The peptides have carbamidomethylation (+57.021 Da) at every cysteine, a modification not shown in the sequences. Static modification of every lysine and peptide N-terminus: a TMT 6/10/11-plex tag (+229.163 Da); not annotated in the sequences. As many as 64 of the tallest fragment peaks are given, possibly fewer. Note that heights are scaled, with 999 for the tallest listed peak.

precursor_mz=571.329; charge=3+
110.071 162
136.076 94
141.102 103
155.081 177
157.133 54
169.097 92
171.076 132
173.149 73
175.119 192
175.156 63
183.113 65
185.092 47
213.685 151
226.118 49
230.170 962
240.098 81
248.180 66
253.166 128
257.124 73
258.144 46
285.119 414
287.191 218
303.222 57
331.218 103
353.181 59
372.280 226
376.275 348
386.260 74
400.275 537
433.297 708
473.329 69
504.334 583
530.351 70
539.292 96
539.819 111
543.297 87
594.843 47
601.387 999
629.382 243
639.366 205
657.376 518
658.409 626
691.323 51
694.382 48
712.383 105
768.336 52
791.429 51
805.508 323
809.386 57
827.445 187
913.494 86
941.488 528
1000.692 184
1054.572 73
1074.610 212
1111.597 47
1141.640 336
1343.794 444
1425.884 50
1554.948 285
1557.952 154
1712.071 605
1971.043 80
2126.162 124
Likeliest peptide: GLP(ox)GSP(ox)GNIGPAGK
Match confidence: moderate
Other contenders: -
Fragment ions: 141.102 is PA-CO internal, 155.081 is GP internal, 169.097 is PA internal, 171.076 is P(ox)G internal, 226.118 is GPA internal, 230.170 is intact tag, 285.119 is P(ox)GN internal, 287.191 is b1, 372.280 is a2, 376.275 is y1, 400.275 is b2, 433.297 is y2, 504.334 is y3, 601.387 is y4, 629.382 is a5, 639.366 is b5-H2O, 657.376 is b5, 658.409 is y5, 827.445 is b7, 913.494 is a8, 941.488 is b8, 1054.572 is b9, 1111.597 is b10

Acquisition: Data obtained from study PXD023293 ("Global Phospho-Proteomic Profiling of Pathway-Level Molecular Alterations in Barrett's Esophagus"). In terms of species, the sample is from Homo sapiens. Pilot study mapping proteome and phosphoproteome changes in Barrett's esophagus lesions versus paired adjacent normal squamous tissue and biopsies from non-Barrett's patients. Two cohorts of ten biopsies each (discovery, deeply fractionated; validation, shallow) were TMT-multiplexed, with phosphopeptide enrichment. The sample: material: esophageal biopsy; multiplexed: Barrett's esophagus, paired adjacent normal and non-Barrett's control biopsies. Proteolytic enzyme: trypsin. Spectra were acquired on Q Exactive HF-X. Charge deconvolution was applied to those fragments whose charge was readable.